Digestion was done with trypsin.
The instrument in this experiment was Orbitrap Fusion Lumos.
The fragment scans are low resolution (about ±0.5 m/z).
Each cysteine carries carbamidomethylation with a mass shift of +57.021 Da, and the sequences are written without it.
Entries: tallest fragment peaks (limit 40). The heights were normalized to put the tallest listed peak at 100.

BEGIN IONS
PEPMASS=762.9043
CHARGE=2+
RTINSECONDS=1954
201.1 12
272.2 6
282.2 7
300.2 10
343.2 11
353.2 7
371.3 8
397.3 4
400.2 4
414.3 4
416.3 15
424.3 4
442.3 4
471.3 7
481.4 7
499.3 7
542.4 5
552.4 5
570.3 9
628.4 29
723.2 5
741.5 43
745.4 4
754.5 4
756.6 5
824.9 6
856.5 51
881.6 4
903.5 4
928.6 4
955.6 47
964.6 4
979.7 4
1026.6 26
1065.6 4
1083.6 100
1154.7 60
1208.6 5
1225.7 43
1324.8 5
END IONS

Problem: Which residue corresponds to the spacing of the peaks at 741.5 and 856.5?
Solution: The residue matching the gap of 115.0 is aspartate (D), residue mass 115.0.

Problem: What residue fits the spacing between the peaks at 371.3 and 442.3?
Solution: Here the gap is 71.0, a match for alanine (A) with its residue mass of 71.0.

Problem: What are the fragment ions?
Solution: 416.3 = y4, 628.4 = y6, 741.5 = y7, 856.5 = y8, 955.6 = y9, 1026.6 = y10, 1083.6 = y11, 1154.7 = y12, 1225.7 = y13, 1324.8 = y14, 201.1 = b2, 300.2 = b3, 371.3 = b4, 442.3 = b5, 499.3 = b6, 570.3 = b7, 1065.6 = y11-H2O, 1208.6 = y13-NH3, 282.2 = b3-H2O, 353.2 = b4-H2O, 424.3 = b5-H2O, 481.4 = b6-H2O, 552.4 = b7-H2O, 272.2 = a3, 343.2 = a4, 414.3 = a5, 471.3 = a6

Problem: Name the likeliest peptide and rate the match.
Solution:
* EAVAAGAVDLPDAGLR	very strong, 99%

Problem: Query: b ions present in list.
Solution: b2, b3, b4, b5, b6 and b7.